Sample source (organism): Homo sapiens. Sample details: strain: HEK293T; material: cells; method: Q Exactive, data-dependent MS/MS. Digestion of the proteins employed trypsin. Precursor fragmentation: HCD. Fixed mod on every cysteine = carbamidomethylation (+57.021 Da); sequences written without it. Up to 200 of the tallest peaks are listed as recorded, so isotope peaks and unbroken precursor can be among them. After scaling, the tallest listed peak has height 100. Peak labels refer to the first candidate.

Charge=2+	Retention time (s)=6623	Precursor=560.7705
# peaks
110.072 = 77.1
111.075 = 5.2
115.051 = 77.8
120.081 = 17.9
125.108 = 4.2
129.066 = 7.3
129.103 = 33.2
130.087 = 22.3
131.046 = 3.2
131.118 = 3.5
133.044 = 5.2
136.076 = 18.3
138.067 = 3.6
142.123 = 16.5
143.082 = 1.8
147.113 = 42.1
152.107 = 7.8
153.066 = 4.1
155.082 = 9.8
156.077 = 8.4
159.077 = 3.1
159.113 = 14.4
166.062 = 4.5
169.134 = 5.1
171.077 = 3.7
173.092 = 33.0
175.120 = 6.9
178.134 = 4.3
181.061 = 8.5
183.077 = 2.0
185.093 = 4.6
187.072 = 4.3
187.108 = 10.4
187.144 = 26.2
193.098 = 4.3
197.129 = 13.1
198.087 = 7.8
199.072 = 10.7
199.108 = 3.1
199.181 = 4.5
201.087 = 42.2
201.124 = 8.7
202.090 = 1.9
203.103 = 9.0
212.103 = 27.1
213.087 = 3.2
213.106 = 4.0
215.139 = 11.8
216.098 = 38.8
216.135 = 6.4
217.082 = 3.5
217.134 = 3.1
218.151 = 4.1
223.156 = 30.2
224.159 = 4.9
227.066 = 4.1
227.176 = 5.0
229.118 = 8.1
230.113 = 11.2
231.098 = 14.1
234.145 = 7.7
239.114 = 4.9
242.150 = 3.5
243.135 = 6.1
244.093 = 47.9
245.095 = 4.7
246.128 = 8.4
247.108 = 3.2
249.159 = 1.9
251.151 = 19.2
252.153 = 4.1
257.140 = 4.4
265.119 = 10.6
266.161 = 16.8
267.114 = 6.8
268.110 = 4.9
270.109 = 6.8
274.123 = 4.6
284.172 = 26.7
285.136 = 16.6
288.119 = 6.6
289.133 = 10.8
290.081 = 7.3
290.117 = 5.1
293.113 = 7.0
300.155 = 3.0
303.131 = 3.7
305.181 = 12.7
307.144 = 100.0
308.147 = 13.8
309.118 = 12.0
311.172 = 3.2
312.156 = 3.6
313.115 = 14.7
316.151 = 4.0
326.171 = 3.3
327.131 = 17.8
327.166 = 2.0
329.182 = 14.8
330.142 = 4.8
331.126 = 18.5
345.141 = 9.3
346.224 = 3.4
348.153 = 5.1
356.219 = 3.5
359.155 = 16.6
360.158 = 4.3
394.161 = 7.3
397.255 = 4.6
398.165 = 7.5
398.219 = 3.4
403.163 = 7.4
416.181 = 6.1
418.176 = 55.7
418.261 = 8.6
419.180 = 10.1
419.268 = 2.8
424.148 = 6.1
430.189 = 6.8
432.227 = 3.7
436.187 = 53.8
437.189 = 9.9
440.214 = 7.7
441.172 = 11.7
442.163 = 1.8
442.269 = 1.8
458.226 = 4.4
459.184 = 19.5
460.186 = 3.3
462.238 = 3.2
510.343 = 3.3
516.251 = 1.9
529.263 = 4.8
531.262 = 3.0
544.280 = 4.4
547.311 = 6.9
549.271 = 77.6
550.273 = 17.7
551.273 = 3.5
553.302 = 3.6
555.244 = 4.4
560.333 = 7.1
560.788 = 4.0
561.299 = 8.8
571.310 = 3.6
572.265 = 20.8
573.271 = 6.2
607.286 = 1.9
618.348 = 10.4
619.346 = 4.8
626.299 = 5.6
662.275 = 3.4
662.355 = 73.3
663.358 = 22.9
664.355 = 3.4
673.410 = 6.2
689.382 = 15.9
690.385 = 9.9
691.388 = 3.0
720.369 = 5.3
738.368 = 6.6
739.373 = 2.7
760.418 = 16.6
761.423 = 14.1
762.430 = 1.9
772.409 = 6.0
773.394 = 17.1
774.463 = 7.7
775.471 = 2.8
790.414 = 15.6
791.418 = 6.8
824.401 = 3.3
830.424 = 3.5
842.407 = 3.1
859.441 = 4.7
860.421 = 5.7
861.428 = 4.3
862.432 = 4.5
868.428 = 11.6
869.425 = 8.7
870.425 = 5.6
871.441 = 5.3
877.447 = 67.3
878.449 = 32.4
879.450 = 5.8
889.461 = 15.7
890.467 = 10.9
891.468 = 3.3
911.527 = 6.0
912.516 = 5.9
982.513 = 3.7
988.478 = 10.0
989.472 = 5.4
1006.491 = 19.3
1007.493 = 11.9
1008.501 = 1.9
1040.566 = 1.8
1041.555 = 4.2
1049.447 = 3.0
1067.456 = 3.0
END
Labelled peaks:
y1 147.113
y2 307.144
y3 436.187
y4 549.271
y5 662.355
y6 790.414
y7 877.447
y8 1006.491
b1 115.051
b2 244.093
b3 331.126
b4 459.184
b5 572.265
y1-H2O 129.103
y1-NH3 130.087
y2-H2O 289.133
y2-NH3 290.117
y3-H2O 418.176
y4-H2O 531.262
y6-H2O 772.409
y6-NH3 773.394
y7-H2O 859.441
y7-NH3 860.421
y8-H2O 988.478
b3-H2O 313.115
b4-H2O 441.172
b5-NH3 555.244
a2 216.098
a3 303.131
internal-ES-H2O 199.072
internal-LL-CO 199.181
internal-LE-CO 215.139
internal-ES 217.082
internal-LL 227.176
internal-QL 242.150
internal-LE 243.135
internal-EC 290.081
internal-SQL-H2O 311.172
internal-ESQ-H2O 327.131
internal-SQL 329.182
internal-ESQ 345.141
internal-LLE 356.219
internal-LEC 403.163
internal-SQLL 442.269
internal-ESQL 458.226
internal-LLEC 516.251
imm. C(cam) 133.044
b2 iso1 245.095
y2 iso1 308.147
y3-H2O iso1 419.180
y3 iso1 437.189
b4 iso1 460.186
y4 iso1 550.273
y4 iso2 551.273
b5 iso1 573.271
y5 iso1 663.358
y6 iso1 791.418
y7-NH3 iso1 861.428
y7-NH3 iso2 862.432
y7 iso1 878.449
y7 iso2 879.450
y8 iso1 1007.493
y8 iso2 1008.501
Top candidate: [+43.0058]-AESQLLECK, 99%
Mods: carbamylation on the N-terminus | Calculated mass: 1119.5230 Da | Mass error: +3.1 ppm | Matched intensity: 51% | Cleavages seen: 8 of 8 | Protein match: Nucleoprotein TPR (TPR, P12270) | Protein's organism: Homo sapiens | Order not shown by the fragments: none